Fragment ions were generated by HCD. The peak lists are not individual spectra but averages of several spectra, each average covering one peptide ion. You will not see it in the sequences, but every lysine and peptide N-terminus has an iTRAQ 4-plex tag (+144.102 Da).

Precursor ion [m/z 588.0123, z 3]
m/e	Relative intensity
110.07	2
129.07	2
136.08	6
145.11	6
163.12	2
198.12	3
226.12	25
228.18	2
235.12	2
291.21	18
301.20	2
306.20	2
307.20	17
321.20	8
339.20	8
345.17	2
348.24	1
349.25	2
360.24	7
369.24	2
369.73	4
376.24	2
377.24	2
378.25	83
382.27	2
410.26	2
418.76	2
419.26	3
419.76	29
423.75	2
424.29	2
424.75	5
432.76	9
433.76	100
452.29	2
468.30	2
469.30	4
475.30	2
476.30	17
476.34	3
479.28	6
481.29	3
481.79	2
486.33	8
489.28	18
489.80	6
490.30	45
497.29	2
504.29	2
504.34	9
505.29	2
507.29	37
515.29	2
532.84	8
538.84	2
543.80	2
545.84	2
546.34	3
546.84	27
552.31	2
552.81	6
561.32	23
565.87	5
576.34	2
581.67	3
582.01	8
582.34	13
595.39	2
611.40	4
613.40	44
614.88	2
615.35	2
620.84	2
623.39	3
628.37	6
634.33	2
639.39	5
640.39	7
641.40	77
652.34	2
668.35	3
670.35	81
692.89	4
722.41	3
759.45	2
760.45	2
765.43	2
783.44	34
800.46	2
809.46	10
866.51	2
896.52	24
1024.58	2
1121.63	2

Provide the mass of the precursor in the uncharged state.
From (m/z − 1.00728) × 3 we get 1761.015 Da.

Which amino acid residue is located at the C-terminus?
Lysine (K).

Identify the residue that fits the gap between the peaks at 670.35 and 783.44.
For a gap of 113.09, the match is leucine or isoleucine (L/I), with residue mass 113.08.

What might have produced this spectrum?
1. SKHPQLLYESK, near certain

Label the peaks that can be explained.
imm. H: 110.07
imm. Y: 136.08
cleaved tag: 145.11
int(PQ-CO): 198.12
int(PQ): 226.12
int(HP): 235.12
y1: 291.21
b3 2+: 321.20
int(PQL): 339.20
y2-H2O: 360.24
b4 2+: 369.73
y2: 378.25
int(KH-CO): 382.27
int(KH): 410.26
b5-H2O 2+: 424.75
b5 2+: 433.76
int(PQLL): 452.29
a2: 476.34
b6-H2O 2+: 481.29
b6-NH3 2+: 481.79
b2-H2O: 486.33
y3-H2O: 489.28
b6 2+: 490.30
b2: 504.34
y3: 507.29
b7 2+: 546.84
y8-H2O 2+: 552.31
y8-NH3 2+: 552.81
y8 2+: 561.32
precursor-H2O 3+: 582.01
precursor-NH3 3+: 582.34
a3: 613.40
int(PQLLY): 615.35
y9-H2O 2+: 620.84
b3-H2O: 623.39
b8 2+: 628.37
b3: 641.40
y4-H2O: 652.34
y4: 670.35
b9 2+: 692.89
y5-H2O: 765.43
y5: 783.44
b5: 866.51
y6: 896.52
y7: 1024.58
y8: 1121.63

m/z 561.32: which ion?
That's y8 2+ at m/z 561.32, in other words the last 8 residues (PQLLYESK), charge 2+.

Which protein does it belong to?
Casein kinase I (CK1, Q8IHZ9), residues 44 to 54.